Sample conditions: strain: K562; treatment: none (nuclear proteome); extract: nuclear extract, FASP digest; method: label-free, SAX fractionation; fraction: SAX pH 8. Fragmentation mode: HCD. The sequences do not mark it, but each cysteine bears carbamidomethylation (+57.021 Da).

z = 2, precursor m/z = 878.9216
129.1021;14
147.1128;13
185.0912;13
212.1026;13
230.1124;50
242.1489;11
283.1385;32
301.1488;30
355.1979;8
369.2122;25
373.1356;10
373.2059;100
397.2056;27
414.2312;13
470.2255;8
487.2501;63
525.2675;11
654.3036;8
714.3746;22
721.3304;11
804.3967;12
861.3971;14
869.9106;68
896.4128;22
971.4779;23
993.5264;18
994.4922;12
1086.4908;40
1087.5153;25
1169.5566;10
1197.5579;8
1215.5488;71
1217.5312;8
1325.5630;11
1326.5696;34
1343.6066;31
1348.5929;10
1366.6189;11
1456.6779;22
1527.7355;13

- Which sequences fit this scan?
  {"QTALQEDQENINPEK": "almost certain"}

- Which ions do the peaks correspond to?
  373.2059 (y3), 1215.5488 (y10), 869.9106 (prec-H2O^2+), 487.2501 (y4), 230.1124 (b2), 1086.4908 (y9), 1326.5696 (y11-NH3), 283.1385 (b3-H2O), 1343.6066 (y11), 301.1488 (b3), 397.2056 (b4-NH3), 971.4779 (y8), 714.3746 (y6), 896.4128 (b8-H2O), 1456.6779 (y12), 129.1021 (y1-H2O), 147.1128 (y1), 1527.7355 (y13), 414.2312 (b4), 212.1026 (b2-H2O), 1366.6189 (b12-H2O), 525.2675 (b5-NH3), 242.1489 (LQ internal), 373.1356 (QED internal), 654.3036 (b6-NH3), 1197.5579 (y10-H2O), 470.2255 (y4-NH3), 355.1979 (y3-H2O)

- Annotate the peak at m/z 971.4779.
  It is y8 at m/z 971.4779: the last 8 residues (QENINPEK), charge 1+.

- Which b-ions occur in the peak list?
  b2, b3 and b4.

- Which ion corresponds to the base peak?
  m/z 373.2059 is assigned as y3, that is, the last 3 residues (PEK), charge 1+.